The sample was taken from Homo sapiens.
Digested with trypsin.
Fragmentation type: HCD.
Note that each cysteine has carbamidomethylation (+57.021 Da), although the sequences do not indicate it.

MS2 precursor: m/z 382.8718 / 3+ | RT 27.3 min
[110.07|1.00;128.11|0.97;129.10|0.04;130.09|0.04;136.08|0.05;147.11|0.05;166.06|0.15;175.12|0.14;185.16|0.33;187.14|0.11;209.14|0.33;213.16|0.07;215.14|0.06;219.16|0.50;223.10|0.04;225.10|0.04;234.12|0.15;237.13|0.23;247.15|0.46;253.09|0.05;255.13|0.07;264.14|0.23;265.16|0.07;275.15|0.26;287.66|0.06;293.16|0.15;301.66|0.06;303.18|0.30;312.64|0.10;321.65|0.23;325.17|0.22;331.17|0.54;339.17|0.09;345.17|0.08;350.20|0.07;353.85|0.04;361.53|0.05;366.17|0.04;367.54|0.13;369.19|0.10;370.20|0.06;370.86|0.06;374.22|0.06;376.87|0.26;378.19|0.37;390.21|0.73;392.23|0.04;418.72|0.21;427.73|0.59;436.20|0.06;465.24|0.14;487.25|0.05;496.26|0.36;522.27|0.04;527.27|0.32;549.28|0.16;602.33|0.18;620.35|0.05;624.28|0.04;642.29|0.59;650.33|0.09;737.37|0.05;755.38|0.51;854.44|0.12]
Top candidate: (ac)-IHVIDHSGAR - 99%
Chemical formula: C49H79N17O15
Monoisotopic mass: 1145.5942 Da
Protein: Tubulin-folding cofactor B (TBCB, Q99426)
Taxon: Homo sapiens
Fragment matches:
immonium H: 110.07
a_1: 128.11
y_1: 175.12
int(VI-CO): 185.16
int(HV-CO): 209.14
int(VI): 213.16
int(HS): 225.10
int(HV): 237.13
int(DH): 253.09
y_5-H2O++: 255.13
y_5++: 264.14
a_2: 265.16
b_2-H2O: 275.15
b_2: 293.16
y_3: 303.18
y_6-H2O++: 312.64
y_6++: 321.65
y_9+++: 331.17
int(IDH): 366.17
y_7-H2O++: 369.19
b_6-H2O++: 370.20
b_3-H2O: 374.22
prec-H2O+++: 376.87
y_7++: 378.19
y_4: 390.21
b_3: 392.23
y_8-H2O++: 418.72
y_8++: 427.73
int(HVID): 465.24
y_9-H2O++: 487.25
y_9++: 496.26
y_5: 527.27
b_5-H2O: 602.33
y_6-H2O: 624.28
y_6: 642.29
y_7-H2O: 737.37
y_7: 755.38
y_8: 854.44